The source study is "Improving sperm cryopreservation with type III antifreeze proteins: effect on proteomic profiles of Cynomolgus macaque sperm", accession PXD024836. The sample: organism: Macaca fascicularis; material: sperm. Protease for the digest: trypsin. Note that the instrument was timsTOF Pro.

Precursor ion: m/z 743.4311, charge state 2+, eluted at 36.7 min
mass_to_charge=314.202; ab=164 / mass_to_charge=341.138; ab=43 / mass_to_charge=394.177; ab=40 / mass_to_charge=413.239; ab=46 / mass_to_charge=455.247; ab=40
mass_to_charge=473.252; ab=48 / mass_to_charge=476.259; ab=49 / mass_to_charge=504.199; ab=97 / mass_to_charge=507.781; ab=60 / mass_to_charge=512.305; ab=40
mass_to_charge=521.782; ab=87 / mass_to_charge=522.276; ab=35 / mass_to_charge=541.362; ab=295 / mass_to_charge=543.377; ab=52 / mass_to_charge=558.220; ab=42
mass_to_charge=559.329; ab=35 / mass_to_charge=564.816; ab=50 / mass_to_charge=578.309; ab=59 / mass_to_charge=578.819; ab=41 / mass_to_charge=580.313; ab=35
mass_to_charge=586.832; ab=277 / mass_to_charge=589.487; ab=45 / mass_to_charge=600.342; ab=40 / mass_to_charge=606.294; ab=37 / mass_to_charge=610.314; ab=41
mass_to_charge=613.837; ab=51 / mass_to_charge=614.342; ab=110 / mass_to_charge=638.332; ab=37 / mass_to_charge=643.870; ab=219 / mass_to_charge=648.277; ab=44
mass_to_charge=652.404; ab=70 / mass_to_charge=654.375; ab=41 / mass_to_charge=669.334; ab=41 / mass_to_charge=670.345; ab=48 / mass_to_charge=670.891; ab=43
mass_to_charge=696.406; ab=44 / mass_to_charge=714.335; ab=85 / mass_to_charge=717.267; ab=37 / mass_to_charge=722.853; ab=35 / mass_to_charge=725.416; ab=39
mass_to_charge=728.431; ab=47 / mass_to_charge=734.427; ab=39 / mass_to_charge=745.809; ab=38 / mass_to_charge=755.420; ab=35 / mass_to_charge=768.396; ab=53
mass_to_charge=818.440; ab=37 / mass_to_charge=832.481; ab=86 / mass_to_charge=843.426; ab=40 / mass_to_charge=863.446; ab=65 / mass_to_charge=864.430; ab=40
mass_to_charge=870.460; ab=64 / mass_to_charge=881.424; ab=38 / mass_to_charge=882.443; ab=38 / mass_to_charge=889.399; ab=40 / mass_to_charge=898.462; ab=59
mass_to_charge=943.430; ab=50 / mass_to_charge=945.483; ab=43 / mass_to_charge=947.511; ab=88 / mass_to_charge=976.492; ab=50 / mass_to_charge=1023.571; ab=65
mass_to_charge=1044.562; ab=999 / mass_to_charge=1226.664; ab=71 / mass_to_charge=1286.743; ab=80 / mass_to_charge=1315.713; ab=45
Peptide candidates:
1) SILKPDYQPLAIK	99%
Modified residues: none; Molecular formula: C70H116N16O19; Monoisotopic mass: 1484.8603 Da; Intensity explained: 48%; Cleavages seen: 7 of 12; Termini: one end was not made by the enzyme; Residues the ladder does not order: S1-L3, Y7-Q8, L10-A11, I12-K13
Annotated peaks: b3+ 314.202; b8++ 473.252; b9++ 521.782; y5+ 541.362; y10++ 586.832; b11++ 613.837; y6-NH3+ 652.404; b6+ 654.375; PDYQPL internal 714.335; precursor-H2O++ 734.427; y7+ 832.481; y8+ 947.511; y9+ 1044.562; b11+ 1226.664